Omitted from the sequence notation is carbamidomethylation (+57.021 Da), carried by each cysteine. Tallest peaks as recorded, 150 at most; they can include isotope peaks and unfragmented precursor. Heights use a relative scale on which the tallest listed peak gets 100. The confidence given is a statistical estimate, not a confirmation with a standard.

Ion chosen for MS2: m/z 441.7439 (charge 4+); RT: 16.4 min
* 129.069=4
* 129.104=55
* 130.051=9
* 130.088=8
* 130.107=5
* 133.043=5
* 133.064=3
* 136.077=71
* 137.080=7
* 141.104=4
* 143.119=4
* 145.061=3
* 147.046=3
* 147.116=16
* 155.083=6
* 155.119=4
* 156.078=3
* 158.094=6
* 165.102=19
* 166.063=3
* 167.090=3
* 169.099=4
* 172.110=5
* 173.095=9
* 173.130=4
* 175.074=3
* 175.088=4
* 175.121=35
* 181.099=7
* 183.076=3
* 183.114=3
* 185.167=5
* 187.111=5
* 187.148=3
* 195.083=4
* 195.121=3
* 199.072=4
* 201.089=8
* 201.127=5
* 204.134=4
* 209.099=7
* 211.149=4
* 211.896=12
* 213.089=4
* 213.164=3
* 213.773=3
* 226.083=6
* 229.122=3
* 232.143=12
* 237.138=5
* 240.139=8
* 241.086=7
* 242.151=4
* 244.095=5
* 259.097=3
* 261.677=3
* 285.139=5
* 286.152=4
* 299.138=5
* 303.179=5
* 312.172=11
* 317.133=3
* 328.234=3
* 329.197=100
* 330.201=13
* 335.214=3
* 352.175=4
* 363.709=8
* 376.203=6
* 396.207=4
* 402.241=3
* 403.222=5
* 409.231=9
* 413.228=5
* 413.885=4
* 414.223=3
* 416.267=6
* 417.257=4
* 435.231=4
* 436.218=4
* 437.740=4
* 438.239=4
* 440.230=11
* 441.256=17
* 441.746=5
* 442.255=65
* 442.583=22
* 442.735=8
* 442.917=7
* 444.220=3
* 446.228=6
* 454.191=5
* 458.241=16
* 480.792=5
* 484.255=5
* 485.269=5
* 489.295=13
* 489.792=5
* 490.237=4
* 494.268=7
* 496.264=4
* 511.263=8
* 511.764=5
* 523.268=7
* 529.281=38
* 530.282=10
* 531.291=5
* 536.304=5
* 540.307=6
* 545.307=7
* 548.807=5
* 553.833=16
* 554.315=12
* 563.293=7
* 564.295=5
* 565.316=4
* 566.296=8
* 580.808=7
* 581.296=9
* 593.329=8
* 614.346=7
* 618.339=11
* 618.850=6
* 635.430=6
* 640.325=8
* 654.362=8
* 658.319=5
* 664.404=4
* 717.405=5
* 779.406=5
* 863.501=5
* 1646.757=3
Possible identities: {"KKAPPLVENEEAEPGR": "firm, 99%"}
Elemental formula: C76H126N22O26; Mass error: +14.2 ppm; Matched intensity: 34%; Cleavages seen: 11 of 15; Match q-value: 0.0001; Source protein: PDZ domain-containing protein GIPC1 (GIPC1, O14908); Protein positions: 9-24; Protein's organism: Homo sapiens; Precursor neutral mass: 1762.946 Da; Order taken from the database: V7-N9
Labelled peaks:
y(3): 329.197
b(2)(2+): 129.104
y(5): 529.281
y(1): 175.121
y(3)(2+): 165.102
y(4): 458.241
y(3) isotope: 330.201
b(9)(2+): 489.295
y(2): 232.143
y(4)-H2O: 440.230
b(11)(2+): 618.339
y(3)-NH3: 312.172
y(5) isotope: 530.282
y(5)-H2O: 511.263
b(10)-NH3(2+): 545.307
y(1)-NH3: 158.094
b(6): 635.430
y(6): 658.319
b(5)(2+): 261.677
b(3): 328.234

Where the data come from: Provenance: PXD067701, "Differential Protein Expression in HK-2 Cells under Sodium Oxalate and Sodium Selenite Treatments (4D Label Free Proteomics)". Organism(s): Homo sapiens. Recorded for this sample: strain: HK-2; material: cells. The peptides result from digestion with trypsin. Instrument: Q Exactive (fragmentation by HCD).